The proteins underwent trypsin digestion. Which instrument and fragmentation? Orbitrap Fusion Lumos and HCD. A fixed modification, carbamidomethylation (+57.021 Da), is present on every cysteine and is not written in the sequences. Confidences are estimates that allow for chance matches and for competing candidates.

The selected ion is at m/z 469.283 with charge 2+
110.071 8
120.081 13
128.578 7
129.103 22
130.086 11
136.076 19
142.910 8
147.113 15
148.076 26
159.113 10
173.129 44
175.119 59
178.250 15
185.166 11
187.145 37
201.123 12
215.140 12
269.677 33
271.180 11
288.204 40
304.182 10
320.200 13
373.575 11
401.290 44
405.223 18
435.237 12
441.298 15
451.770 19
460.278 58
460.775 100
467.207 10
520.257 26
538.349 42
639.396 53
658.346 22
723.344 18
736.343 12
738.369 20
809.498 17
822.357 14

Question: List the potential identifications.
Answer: {"QGLTHLIR": 0.99}

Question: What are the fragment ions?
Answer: y1 (175.119), y2 (288.204), y3 (401.290), y4 (538.349), y4²⁺ (269.677), y5 (639.396), y5²⁺ (320.200), y7 (809.498), b5-NH3 (520.257), a3 (271.180), p-H2O²⁺ (460.278), p-NH3²⁺ (460.775), internal LT-CO (187.145), internal LT (215.140), imm. H (110.071)

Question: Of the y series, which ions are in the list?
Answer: y1, y2, y3, y4, y5 and y7.